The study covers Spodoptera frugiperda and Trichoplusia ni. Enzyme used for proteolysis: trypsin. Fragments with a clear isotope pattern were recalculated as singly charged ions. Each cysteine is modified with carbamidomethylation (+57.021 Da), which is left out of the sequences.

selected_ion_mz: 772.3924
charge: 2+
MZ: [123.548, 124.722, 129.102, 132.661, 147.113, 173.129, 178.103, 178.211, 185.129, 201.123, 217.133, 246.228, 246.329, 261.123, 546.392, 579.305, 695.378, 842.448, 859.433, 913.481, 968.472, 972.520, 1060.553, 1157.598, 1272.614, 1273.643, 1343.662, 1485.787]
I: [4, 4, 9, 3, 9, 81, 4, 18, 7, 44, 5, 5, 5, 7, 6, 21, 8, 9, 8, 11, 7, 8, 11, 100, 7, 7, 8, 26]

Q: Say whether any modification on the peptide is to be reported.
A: No, there is none to report.

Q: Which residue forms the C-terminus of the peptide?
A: The residue is lysine (K).

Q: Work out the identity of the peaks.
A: 147.113 y1 +K | 695.378 y5 | 842.448 y6 +F | 913.481 y7 +A | 1060.553 y8 +F | 1157.598 y9 +P | 579.305 y9²⁺ | 1272.614 y10 +D | 1343.662 y11 +A | 201.123 b2 +SI | 129.102 y1-H2O | 173.129 a2 | 185.129 int(IA)

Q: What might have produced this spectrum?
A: SIADPFAFEQYKK [near certain]

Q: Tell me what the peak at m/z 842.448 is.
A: At m/z 842.448 the ion is y6, which denotes the last 6 residues (FEQYKK), charge 1+.

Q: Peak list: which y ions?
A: y1, y5, y6, y7, y8, y9, y10 and y11.

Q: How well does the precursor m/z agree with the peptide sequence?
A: Using the theoretical m/z of 772.3932, one obtains an error of -1.0 ppm.